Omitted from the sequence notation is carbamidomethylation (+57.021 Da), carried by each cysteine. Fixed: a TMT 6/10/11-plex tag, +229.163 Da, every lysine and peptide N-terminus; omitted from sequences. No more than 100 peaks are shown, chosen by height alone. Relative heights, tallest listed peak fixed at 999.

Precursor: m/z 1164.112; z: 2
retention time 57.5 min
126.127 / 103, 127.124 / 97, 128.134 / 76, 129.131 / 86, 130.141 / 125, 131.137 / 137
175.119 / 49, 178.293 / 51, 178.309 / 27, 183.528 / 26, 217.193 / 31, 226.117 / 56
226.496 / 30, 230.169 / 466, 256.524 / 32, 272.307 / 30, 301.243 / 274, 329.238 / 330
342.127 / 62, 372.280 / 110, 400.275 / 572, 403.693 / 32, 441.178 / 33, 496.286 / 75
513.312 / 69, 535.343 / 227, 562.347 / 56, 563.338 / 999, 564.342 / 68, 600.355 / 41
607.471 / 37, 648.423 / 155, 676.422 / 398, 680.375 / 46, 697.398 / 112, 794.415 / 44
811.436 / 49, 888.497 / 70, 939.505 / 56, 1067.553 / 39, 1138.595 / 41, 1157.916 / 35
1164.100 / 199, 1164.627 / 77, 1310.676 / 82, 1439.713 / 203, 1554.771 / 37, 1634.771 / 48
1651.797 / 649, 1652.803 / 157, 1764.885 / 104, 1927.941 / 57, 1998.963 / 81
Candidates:
- VAYIPDETAAQQNPSPQLR	confident
Mods: only the fixed ones
Elemental formula: C99[13C]4H164N27[15N]O33
Calculated mass: 2326.2120 Da
Intensity explained: 89%
Backbone bonds with an ion: 13 of 18
Protein match: Insulin-like growth factor 2 mRNA-binding protein 3 (Igf2bp3, Q9CPN8)
Species: Mus musculus
Measured neutral mass: 2326.209 Da
Peak assignments: {"126.127": "reporter", "127.124": "reporter", "128.134": "reporter", "129.131": "reporter", "130.141": "reporter", "131.137": "reporter", "175.119": "y1", "226.117": "PQ internal", "230.169": "whole tag", "301.243": "a1", "329.238": "b1", "342.127": "PDE internal", "372.280": "a2", "400.275": "b2", "496.286": "y4-NH3", "513.312": "y4", "535.343": "a3", "563.338": "b3", "564.342": "b3 isotope", "648.423": "a4", "676.422": "b4", "680.375": "y6-NH3", "697.398": "y6", "794.415": "y7-NH3", "811.436": "y7", "888.497": "b6", "939.505": "y8", "1067.553": "y9", "1138.595": "y10", "1310.676": "y12", "1439.713": "y13", "1634.771": "y15-NH3", "1651.797": "y15", "1652.803": "y15 isotope", "1764.885": "y16", "1927.941": "y17", "1998.963": "y18"}

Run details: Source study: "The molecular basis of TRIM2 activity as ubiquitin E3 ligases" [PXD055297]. The study covers Homo sapiens and Mus musculus. The sample: method: TMT isobaric labelling, high pH reversed-phase fractionation, nanoLC-MS/MS DDA; fraction: fraction 11. The digest was prepared with trypsin. The technique used to fragment the peptides was HCD.